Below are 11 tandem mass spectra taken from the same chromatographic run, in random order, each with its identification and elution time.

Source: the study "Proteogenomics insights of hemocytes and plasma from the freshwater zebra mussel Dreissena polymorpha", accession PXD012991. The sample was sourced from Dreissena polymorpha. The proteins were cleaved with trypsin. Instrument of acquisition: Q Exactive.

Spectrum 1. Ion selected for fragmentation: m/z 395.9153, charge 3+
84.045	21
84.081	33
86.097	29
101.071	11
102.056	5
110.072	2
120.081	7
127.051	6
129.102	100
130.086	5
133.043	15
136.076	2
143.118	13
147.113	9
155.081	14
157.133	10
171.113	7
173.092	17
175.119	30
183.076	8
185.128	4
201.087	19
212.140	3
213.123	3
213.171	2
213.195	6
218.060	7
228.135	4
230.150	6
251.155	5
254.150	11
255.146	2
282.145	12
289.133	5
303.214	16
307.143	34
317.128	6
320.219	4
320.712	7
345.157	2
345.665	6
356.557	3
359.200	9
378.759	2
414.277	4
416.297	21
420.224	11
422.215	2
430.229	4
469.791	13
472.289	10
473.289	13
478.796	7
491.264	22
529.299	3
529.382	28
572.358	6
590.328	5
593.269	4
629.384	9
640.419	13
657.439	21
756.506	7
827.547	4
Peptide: TKEAVQLLKR
Estimated confidence: firm, 99%
Fragment annotation: [(175.119, "y1"), (303.214, "y2"), (416.297, "y3"), (529.382, "y4"), (657.439, "y5"), (756.506, "y6"), (378.759, "y6^2"), (827.547, "y7"), (414.277, "y7^2"), (478.796, "y8^2"), (230.150, "b2"), (430.229, "b4"), (529.299, "b5"), (640.419, "y5-17"), (320.712, "y5-17^2"), (469.791, "y8-18^2"), (212.140, "b2-18"), (213.123, "b2-17"), (84.045, "E-18 immonium"), (84.081, "K-17 immonium"), (86.097, "L/I immonium"), (101.071, "Q immonium"), (102.056, "E immonium")]
RT (min): 23.6

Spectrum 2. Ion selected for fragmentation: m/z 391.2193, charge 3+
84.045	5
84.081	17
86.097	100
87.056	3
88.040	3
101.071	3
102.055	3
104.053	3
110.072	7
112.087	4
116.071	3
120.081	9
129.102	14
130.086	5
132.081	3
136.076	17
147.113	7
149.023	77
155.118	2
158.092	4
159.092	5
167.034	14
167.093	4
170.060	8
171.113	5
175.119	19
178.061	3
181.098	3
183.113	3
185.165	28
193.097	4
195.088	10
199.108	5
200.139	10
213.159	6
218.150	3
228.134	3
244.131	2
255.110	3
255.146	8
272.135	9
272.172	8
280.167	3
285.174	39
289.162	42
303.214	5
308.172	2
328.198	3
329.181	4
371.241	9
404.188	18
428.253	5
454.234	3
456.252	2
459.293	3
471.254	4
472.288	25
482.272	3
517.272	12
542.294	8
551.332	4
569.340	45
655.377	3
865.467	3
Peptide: NLKDALIDNR
Estimated confidence: firm, 99%
Fragment annotation: [(175.119, "y1"), (289.162, "y2"), (404.188, "y3"), (517.272, "y4"), (228.134, "b2"), (471.254, "b4"), (542.294, "b5"), (655.377, "b6"), (158.092, "y1-17"), (272.135, "y2-17"), (454.234, "b4-17"), (87.056, "a1"), (200.139, "a2"), (428.253, "int(LKDA)"), (84.081, "K-17 immonium"), (86.097, "L/I immonium"), (88.040, "D immonium"), (112.087, "R-17 immonium")]
RT (min): 38.2

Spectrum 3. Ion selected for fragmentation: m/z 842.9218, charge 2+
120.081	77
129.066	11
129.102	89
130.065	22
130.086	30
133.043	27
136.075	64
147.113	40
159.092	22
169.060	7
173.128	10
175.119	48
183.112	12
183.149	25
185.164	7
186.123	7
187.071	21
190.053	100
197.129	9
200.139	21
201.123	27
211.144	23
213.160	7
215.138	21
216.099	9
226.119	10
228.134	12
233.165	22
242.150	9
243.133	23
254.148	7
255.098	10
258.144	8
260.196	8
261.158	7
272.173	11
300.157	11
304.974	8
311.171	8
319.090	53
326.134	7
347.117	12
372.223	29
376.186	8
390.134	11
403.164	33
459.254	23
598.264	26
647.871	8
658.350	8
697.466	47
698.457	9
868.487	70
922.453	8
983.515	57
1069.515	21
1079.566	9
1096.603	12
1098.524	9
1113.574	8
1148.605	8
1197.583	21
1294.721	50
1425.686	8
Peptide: LEC(cam)WIDPLAQSPQK
Estimated confidence: firm, 99%
Fragment annotation: [(147.113, "y1"), (372.223, "y3"), (459.254, "y4"), (658.350, "y6"), (868.487, "y8"), (983.515, "y9"), (1096.603, "y10"), (243.133, "b2"), (403.164, "b3"), (1098.524, "b9"), (129.102, "y1-18"), (130.086, "y1-17"), (258.144, "y2-17"), (1079.566, "y10-17"), (1425.686, "y12-17"), (215.138, "a2"), (133.043, "C(cam) immonium"), (159.092, "W immonium")]
RT (min): 72.7

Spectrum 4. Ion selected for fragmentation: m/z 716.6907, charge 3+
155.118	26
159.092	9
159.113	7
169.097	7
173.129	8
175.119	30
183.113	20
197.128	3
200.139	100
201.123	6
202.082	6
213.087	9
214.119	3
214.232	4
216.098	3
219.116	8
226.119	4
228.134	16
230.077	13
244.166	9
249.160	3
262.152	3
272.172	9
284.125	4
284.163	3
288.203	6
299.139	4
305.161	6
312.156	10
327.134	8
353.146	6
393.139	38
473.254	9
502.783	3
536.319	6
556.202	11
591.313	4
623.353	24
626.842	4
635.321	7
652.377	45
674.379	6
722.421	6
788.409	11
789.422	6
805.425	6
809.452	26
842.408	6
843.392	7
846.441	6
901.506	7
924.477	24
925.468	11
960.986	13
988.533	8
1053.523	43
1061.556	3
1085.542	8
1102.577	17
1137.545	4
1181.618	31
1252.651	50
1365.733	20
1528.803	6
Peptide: NINDYYIAKEDSVSTLFR
Estimated confidence: firm, 99%
Fragment annotation: [(175.119, "y1"), (536.319, "y4"), (623.353, "y5"), (722.421, "y6"), (809.452, "y7"), (924.477, "y8"), (1053.523, "y9"), (1181.618, "y10"), (591.313, "y10^2"), (1252.651, "y11"), (626.842, "y11^2"), (1365.733, "y12"), (1528.803, "y13"), (846.441, "y14^2"), (960.986, "y16^2"), (228.134, "b2"), (305.161, "y2-17"), (674.379, "y12-18^2"), (200.139, "a2"), (202.082, "int(ND-28)"), (230.077, "int(ND)"), (299.139, "int(YY-28)"), (327.134, "int(YY)"), (393.139, "int(NDY)"), (556.202, "int(NDYY)")]
RT (min): 71.2

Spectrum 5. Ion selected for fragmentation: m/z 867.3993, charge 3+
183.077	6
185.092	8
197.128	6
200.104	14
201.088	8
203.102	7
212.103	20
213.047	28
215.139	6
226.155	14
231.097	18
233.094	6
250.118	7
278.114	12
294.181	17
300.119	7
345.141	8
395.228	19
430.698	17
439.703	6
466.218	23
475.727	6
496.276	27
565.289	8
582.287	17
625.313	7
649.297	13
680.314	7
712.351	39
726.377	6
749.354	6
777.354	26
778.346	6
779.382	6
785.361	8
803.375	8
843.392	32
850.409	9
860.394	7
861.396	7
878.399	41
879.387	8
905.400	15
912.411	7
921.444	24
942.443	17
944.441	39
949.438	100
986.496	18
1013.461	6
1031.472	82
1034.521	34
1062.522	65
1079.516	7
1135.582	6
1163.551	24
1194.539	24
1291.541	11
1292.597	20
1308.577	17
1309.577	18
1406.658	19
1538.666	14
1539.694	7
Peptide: AEREYQTAITENYSTMSETTFK
Estimated confidence: firm, 99%
Fragment annotation: [(294.181, "y2"), (395.228, "y3"), (496.276, "y4"), (625.313, "y5"), (712.351, "y6"), (843.392, "y7"), (944.441, "y8"), (1031.472, "y9"), (1194.539, "y10"), (1308.577, "y11"), (1538.666, "y13"), (201.088, "b2"), (649.297, "b5"), (777.354, "b6"), (878.399, "b7"), (439.703, "b7^2"), (949.438, "b8"), (1062.522, "b9"), (582.287, "b10^2"), (1406.658, "b12"), (785.361, "b13^2"), (1013.461, "y9-18"), (1291.541, "y11-17"), (183.077, "b2-18"), (860.394, "b7-18"), (430.698, "b7-18^2"), (466.218, "b8-18^2"), (749.354, "a6"), (850.409, "a7"), (921.444, "a8"), (1034.521, "a9"), (861.396, "p-18^3"), (185.092, "int(TT-18)"), (197.128, "int(IT-18)"), (203.102, "int(TT)"), (215.139, "int(IT)"), (231.097, "int(TE)"), (233.094, "int(TM)"), (250.118, "int(NY-28)"), (278.114, "int(NY)"), (345.141, "int(TEN)"), (1309.577, "y11 M+1")]
RT (min): 56.6

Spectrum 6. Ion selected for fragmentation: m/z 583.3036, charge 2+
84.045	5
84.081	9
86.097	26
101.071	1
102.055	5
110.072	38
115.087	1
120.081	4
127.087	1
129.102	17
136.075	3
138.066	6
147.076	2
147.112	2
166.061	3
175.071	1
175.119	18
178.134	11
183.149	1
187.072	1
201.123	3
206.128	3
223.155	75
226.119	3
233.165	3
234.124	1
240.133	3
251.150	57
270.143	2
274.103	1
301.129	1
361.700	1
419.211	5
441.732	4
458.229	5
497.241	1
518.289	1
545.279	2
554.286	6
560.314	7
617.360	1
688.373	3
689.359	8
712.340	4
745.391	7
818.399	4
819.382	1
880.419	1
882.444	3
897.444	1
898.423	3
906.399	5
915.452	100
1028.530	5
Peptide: HLPEEGNTLR
Estimated confidence: firm, 99%
Fragment annotation: [(175.119, "y1"), (560.314, "y5"), (689.359, "y6"), (818.399, "y7"), (915.452, "y8"), (458.229, "y8^2"), (1028.530, "y9"), (251.150, "b2"), (897.444, "y8-18"), (898.423, "y8-17"), (223.155, "a2"), (187.072, "int(EG)"), (84.045, "E-18 immonium"), (86.097, "L/I immonium"), (102.055, "E immonium"), (110.072, "H immonium")]
RT (min): 24.8

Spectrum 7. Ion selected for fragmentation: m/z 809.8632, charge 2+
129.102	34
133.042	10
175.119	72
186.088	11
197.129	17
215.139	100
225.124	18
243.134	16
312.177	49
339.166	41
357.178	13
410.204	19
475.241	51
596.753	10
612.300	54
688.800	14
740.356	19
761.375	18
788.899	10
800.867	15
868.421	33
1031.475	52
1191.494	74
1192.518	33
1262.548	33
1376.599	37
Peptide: EINAC(cam)YQQHYHR
Estimated confidence: firm, 99%
Fragment annotation: [(175.119, "y1"), (312.177, "y2"), (475.241, "y3"), (612.300, "y4"), (740.356, "y5"), (868.421, "y6"), (1031.475, "y7"), (1262.548, "y9"), (1376.599, "y10"), (688.800, "y10^2"), (243.134, "b2"), (357.178, "b3"), (225.124, "b2-18"), (339.166, "b3-18"), (410.204, "b4-18"), (215.139, "a2"), (800.867, "p-18^2"), (186.088, "int(NA)"), (133.042, "C(cam) immonium")]
RT (min): 21.5

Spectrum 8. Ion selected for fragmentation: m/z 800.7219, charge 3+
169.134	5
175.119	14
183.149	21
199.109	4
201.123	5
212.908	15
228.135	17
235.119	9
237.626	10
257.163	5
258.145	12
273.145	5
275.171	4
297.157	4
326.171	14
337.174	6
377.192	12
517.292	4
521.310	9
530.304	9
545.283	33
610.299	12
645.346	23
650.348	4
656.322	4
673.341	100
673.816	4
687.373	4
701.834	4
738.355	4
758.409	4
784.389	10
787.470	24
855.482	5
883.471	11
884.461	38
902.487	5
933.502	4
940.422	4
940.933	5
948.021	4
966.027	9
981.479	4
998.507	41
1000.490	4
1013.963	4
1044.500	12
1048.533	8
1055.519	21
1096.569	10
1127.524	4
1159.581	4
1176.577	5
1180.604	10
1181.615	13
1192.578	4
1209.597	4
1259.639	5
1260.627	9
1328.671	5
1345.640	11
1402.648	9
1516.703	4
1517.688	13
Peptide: RGYPAQPIDGPGFC(cam)PHEFVQK
Estimated confidence: firm, 99%
Fragment annotation: [(275.171, "y2"), (521.310, "y4"), (650.348, "y5"), (884.461, "y7"), (1044.500, "y8"), (1345.640, "y11"), (1402.648, "y12"), (701.834, "y12^2"), (1517.688, "y13"), (377.192, "b3"), (237.626, "b4^2"), (545.283, "b5"), (273.145, "b5^2"), (673.341, "b6"), (337.174, "b6^2"), (883.471, "b8"), (998.507, "b9"), (1055.519, "b10"), (1209.597, "b12"), (1516.703, "b14"), (940.422, "b17^2"), (1013.963, "b18^2"), (1127.524, "b20^2"), (258.145, "y2-17"), (656.322, "b6-17"), (981.479, "b9-17"), (1192.578, "b12-17"), (645.346, "a6"), (855.482, "a8"), (228.135, "int(VQ)"), (235.119, "int(PH)"), (297.157, "int(PAQ)"), (326.171, "int(PID)"), (610.299, "int(PHEFV)"), (738.355, "int(PHEFVQ)")]
RT (min): 50.2

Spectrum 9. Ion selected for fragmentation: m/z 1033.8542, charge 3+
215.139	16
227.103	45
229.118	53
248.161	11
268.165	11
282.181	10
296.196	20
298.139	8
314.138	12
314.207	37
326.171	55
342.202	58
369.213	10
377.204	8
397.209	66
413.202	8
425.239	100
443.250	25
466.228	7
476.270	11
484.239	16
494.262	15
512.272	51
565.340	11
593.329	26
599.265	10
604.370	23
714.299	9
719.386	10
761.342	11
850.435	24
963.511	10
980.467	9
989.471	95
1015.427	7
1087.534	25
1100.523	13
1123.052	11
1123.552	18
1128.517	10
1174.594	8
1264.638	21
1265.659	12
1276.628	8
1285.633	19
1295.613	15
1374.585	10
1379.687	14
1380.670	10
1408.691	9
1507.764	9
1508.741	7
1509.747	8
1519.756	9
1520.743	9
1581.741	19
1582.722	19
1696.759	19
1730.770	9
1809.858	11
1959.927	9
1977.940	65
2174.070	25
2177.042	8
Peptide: (ac)-SVITSPEVAPVPAIDSDDTEAIMDKVETK
Estimated confidence: good, 90%
Fragment annotation: [(248.161, "y2"), (377.204, "y3"), (476.270, "y4"), (604.370, "y5"), (719.386, "y6"), (850.435, "y7"), (963.511, "y8"), (1264.638, "y11"), (1379.687, "y12"), (1581.741, "y14"), (1696.759, "y15"), (1809.858, "y16"), (1977.940, "y18"), (989.471, "y18^2"), (2174.070, "y20"), (1087.534, "y20^2"), (1123.052, "y21^2"), (1285.633, "y24^2"), (229.118, "b2"), (342.202, "b3"), (443.250, "b4"), (1959.927, "y18-18"), (980.467, "y18-18^2"), (1276.628, "y24-18^2"), (425.239, "b4-18"), (512.272, "b5-18"), (314.207, "a3"), (215.139, "int(IT)"), (227.103, "int(PE)"), (268.165, "int(VAP)"), (282.181, "int(PAI)"), (326.171, "int(PEV)"), (397.209, "int(PEVA)"), (413.202, "int(SPEV)"), (484.239, "int(PAIDS)"), (494.262, "int(PEVAP)"), (593.329, "int(PEVAPV)"), (599.265, "int(PAIDSD)"), (1123.552, "y21^2 M+1")]
RT (min): 81.4

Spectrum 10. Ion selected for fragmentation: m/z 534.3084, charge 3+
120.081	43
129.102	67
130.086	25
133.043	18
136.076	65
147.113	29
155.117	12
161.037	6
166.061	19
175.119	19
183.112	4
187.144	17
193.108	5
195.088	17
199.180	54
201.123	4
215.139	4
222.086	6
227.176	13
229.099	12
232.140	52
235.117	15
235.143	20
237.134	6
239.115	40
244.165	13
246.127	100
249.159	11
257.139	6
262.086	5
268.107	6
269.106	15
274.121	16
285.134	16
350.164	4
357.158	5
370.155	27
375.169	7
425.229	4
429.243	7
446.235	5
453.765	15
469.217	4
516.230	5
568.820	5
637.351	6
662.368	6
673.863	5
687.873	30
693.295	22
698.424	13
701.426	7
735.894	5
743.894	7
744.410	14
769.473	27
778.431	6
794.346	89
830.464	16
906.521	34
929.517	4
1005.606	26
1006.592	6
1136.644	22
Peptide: IITHMVHALRPGQK
Estimated confidence: firm, 99%
Fragment annotation: [(147.113, "y1"), (429.243, "y4"), (698.424, "y6"), (769.473, "y7"), (906.521, "y8"), (453.765, "y8^2"), (1005.606, "y9"), (1136.644, "y10"), (568.820, "y10^2"), (637.351, "y11^2"), (687.873, "y12^2"), (744.410, "y13^2"), (227.176, "b2"), (129.102, "y1-18"), (130.086, "y1-17"), (735.894, "y13-17^2"), (199.180, "a2"), (370.155, "int(THM)")]
RT (min): 26.7

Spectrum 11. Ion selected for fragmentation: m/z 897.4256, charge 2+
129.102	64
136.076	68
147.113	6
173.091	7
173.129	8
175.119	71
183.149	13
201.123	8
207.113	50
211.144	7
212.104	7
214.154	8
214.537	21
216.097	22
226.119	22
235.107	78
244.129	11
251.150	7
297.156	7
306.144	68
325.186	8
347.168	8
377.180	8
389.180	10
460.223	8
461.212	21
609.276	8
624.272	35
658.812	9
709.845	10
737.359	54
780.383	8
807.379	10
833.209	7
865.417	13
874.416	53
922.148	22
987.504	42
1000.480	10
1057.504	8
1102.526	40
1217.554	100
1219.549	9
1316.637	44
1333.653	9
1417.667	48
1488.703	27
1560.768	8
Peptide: YAAATVDDLHLYNGDR
Estimated confidence: firm, 99%
Fragment annotation: [(175.119, "y1"), (347.168, "y3"), (461.212, "y4"), (624.272, "y5"), (737.359, "y6"), (874.416, "y7"), (987.504, "y8"), (1102.526, "y9"), (1217.554, "y10"), (609.276, "y10^2"), (1316.637, "y11"), (658.812, "y11^2"), (1417.667, "y12"), (1488.703, "y13"), (780.383, "y14^2"), (235.107, "b2"), (306.144, "b3"), (377.180, "b4"), (1057.504, "b10"), (1333.653, "b12"), (807.379, "y15-17^2"), (460.223, "b5-18"), (207.113, "a2"), (173.091, "int(AT)"), (173.129, "int(TV-28)"), (201.123, "int(TV)"), (226.119, "int(AAT-18)"), (244.129, "int(AAT)"), (251.150, "int(LH)"), (136.076, "Y immonium")]
RT (min): 52.9